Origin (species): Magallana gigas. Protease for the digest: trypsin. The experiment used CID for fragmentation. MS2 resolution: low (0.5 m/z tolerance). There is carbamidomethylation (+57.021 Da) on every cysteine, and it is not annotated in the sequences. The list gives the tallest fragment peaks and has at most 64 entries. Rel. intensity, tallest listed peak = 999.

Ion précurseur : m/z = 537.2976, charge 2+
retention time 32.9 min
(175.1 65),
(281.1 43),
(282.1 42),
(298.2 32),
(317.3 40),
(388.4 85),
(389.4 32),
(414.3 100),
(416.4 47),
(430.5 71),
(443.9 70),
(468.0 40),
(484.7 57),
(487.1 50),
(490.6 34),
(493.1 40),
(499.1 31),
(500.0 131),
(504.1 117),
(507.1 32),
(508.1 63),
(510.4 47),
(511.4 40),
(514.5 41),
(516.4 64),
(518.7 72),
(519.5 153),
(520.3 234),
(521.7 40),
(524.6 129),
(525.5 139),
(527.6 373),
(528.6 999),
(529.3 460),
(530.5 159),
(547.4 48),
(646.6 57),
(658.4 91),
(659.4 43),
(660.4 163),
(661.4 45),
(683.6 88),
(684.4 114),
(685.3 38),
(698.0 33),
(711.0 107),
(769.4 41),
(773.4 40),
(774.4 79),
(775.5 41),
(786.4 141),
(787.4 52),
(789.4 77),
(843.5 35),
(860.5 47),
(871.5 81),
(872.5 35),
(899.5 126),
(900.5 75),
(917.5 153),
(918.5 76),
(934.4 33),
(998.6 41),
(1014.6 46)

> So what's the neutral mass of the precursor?
1072.581 Da, which is the difference m/z − 1.00728 multiplied by 2.

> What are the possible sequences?
RQEIMQIR
P(correct): 0.99

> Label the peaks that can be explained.
y1 (175.1); y3 (416.4); y4 (547.4); y5 (660.4); y6 (789.4); y7 (917.5); b3 (414.3); b5 (658.4); b6 (786.4); b7 (899.5); b4-NH3 (510.4); b6-NH3 (769.4); a7 (871.5); p-H2O^2 (528.6); b5+i (659.4); y5+i (661.4); b6+i (787.4); y7+i (918.5)

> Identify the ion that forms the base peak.
mz=528.6; ion=p-H2O^2; description=the whole peptide after loss of water

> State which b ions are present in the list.
b3, b5, b6 and b7.

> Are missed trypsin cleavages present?
Yes, 1: after R1.